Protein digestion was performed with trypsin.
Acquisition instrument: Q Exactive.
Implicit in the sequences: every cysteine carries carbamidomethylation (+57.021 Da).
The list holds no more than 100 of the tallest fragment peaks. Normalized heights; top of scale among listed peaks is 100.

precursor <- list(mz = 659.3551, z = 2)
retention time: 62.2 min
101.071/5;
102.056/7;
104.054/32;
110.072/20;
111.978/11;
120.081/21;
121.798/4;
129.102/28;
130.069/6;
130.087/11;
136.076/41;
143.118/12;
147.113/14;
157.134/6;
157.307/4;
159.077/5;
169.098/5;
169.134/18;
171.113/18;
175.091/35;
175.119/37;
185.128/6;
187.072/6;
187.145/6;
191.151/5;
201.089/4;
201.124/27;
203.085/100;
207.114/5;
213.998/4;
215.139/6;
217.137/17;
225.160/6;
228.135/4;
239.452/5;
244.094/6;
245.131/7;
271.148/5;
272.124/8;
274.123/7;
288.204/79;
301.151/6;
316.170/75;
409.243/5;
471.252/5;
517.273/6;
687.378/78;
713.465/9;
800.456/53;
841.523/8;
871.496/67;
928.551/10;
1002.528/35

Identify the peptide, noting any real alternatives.
MALMALGLNDLR
ID confidence: 0.99
Alternative assignments: none

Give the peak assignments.
m/z 175.119: y1+
m/z 288.204: y2+
m/z 517.273: y4+
m/z 687.378: y6+
m/z 800.456: y7+
m/z 871.496: y8+
m/z 1002.528: y9+
m/z 203.085: b2+
m/z 316.170: b3+
m/z 175.091: a2+
m/z 143.118: int. LG-CO
m/z 157.134: int. AL-CO
m/z 171.113: int. LG
m/z 185.128: int. AL
m/z 217.137: int. LM-CO
m/z 228.135: int. LN
m/z 245.131: int. LM
m/z 104.054: imm(M)

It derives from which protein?
phenylalanine--tRNA ligase (pheS, A0A0B7GVG9, Treponema phagedenis), residues 490 to 501; it is shared, with other genes numbering 5.